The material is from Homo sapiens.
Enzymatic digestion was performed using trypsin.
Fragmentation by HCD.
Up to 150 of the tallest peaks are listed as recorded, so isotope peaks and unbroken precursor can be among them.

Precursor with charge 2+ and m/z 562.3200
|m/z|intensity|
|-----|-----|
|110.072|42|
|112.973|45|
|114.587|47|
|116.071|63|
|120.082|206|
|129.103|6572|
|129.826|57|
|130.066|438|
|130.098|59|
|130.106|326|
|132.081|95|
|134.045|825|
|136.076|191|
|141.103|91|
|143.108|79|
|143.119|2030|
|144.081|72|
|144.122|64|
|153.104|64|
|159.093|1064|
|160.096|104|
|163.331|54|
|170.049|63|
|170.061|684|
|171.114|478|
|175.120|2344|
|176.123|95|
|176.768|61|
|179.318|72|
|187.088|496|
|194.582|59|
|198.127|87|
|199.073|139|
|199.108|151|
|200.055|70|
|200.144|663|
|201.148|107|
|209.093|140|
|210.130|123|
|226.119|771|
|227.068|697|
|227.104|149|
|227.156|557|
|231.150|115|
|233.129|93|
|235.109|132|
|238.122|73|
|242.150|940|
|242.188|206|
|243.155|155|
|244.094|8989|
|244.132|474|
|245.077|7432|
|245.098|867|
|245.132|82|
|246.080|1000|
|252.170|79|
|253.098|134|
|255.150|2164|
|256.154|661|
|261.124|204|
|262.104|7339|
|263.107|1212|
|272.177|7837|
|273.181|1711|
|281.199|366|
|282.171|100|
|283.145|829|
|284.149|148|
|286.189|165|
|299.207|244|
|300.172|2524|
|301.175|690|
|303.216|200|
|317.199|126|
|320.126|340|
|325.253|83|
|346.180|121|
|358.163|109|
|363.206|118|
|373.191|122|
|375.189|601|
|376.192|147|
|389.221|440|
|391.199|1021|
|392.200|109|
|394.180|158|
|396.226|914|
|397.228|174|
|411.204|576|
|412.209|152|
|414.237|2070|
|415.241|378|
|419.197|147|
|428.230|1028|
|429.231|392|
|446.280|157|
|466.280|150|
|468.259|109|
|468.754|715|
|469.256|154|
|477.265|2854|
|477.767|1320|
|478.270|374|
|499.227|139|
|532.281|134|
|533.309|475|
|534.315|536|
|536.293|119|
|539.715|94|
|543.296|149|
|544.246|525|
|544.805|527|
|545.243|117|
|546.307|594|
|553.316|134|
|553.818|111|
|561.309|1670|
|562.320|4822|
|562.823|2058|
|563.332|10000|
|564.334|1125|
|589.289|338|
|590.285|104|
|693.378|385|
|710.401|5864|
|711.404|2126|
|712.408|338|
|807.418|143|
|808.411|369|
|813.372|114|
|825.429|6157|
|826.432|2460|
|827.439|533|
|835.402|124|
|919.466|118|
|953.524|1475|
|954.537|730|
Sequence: GLKDFPYKR
Posterior probability: 99%
Alternative assignments: -
Mods: none
Calculated mass: 1122.6186 Da
Mass error: +6.1 ppm
Source protein: Protein-arginine deiminase type-1 (PADI1, Q9ULC6)
Position in protein: 377-385
Peak identities:
ion	m/z
y(1)+ +R	175.120
y(2)+ +K	303.216
y(3)+ +Y	466.280
y(4)++ +P	282.171
y(5)+ +F	710.401
y(6)+ +D	825.429
y(7)+ +K	953.524
y(7)++	477.265
b(2)+ +GL	171.114
b(3)+ +K	299.207
b(4)+ +D	414.237
y(2)-NH3+	286.189
y(4)-NH3+	546.307
y(5)-NH3+	693.378
y(6)-H2O+	807.418
y(7)-H2O++	468.259
y(7)-NH3++	468.754
b(2)-H2O+	153.104
b(3)-H2O+	281.199
b(4)-H2O+	396.226
b(4)-NH3++	199.108
b(5)-H2O+	543.296
a(2)+	143.119
precursor-H2O++	553.316
precursor++	562.320
int PYK	389.221
int KDF	391.199
int FPYK	536.293
imm F	120.082
imm Y	136.076
a(2)+ isotope	144.122
y(1)+ isotope	176.123
int KDF isotope	392.200
b(4)-H2O+ isotope	397.228
b(4)+ isotope	415.241
y(7)-NH3++ isotope	469.256
y(7)++ isotope	477.767
y(7)++ 2nd isotope	478.270
precursor-H2O++ isotope	553.818
precursor++ isotope	562.823
y(5)+ isotope	711.404
y(5)+ 2nd isotope	712.408
y(6)+ isotope	826.432
y(6)+ 2nd isotope	827.439